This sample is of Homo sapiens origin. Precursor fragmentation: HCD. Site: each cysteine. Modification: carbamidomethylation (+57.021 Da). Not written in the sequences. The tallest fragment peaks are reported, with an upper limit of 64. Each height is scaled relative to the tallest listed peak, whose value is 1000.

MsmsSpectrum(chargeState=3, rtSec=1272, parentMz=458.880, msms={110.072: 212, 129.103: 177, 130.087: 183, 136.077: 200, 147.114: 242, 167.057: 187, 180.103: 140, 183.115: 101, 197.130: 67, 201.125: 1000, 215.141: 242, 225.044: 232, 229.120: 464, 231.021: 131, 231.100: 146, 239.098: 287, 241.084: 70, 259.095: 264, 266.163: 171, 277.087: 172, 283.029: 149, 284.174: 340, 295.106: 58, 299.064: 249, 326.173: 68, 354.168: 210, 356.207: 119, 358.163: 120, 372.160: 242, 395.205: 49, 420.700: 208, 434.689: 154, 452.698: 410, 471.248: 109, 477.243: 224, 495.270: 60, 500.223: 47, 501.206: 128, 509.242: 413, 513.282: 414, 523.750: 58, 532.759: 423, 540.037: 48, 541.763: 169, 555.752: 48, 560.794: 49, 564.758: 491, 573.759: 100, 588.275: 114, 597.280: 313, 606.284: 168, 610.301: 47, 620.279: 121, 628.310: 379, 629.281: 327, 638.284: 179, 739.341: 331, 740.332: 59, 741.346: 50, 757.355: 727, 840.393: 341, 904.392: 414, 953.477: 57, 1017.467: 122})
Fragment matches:
- 147.11: y1
- 284.17: y2
- 513.28: y4
- 628.31: y5
- 757.36: y6
- 904.39: y7
- 452.70: y7^2
- 1017.47: y8
- 509.24: y8^2
- 573.76: y9^2
- 638.28: y10^2
- 229.12: b2
- 358.16: b3
- 471.25: b4
- 129.10: y1-H2O
- 130.09: y1-NH3
- 266.16: y2-H2O
- 395.21: y3-NH3
- 495.27: y4-H2O
- 610.30: y5-H2O
- 739.34: y6-H2O
- 740.33: y6-NH3
- 840.39: y7-CH4SO
- 420.70: y7-CH4SO^2
- 953.48: y8-CH4SO
- 477.24: y8-CH4SO^2
- 541.76: y9-CH4SO^2
- 564.76: y9-H2O^2
- 606.28: y10-CH4SO^2
- 629.28: y10-H2O^2
- 201.13: a2
- 231.10: internal EE-CO
- 241.08: internal EE-H2O
- 259.10: internal EE
- 277.09: internal M[+15.9949]E
- 110.07: H immonium
Peptide candidates:
#1 VEELM[+15.9949]EDTQHK 0.90
Formula: C56H91N15O23S
Calculated monoisotopic mass: 1373.6133 Da
Explained intensity: 69%
Cleavages seen: 9 of 10
Protein: Dickkopf-related protein 3 (DKK3, Q9UBP4)